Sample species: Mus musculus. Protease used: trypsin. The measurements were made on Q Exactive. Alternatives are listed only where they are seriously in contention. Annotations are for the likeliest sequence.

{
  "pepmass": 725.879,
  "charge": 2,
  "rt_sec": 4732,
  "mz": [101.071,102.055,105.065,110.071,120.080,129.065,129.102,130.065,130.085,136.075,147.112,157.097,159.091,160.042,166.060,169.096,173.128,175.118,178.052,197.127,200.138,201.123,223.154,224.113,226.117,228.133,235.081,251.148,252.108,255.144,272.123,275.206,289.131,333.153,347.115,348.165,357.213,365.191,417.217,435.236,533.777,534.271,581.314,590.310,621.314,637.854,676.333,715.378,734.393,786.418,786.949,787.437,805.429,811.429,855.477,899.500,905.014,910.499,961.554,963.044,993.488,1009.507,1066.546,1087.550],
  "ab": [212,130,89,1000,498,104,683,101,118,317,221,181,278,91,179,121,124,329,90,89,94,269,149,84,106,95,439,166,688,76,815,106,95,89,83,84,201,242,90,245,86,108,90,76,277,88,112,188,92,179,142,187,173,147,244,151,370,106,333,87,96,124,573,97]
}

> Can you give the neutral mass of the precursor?
1449.743 Da, found by subtracting 1.00728 from the m/z and multiplying the difference by 2.

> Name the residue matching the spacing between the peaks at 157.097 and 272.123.
It works out to 115.026, which fits aspartate (D) (residue mass 115.027).

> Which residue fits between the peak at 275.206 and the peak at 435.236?
The observed gap, 160.030, agrees with the residue mass of cysteine (C) with carbamidomethylation, 160.031.

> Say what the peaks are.
  272.123 b3
  129.102 a2
  1066.546 y9
  120.080 F immonium
  159.091 W immonium
  621.314 y4
  435.236 y3
  147.112 y1
  157.097 b2
  805.429 y6
  1009.507 y8
  130.085 y1-17
  676.333 y12^2+
  275.206 y2
  228.133 internal-IGG
  734.393 y5
  333.153 internal-GGFA
  533.777 y9^2+
  590.310 y10^2+

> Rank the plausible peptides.
VGDIGGFAIWC(+57.02)KK
Confidence: 99%

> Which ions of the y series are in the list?
y1, y2, y3, y4, y5, y6, y8, y9, y10 and y12.

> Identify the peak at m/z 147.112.
At m/z 147.112 the ion is y1, which denotes the last residue (K), charge 1+.

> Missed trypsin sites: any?
1 missed, following K12.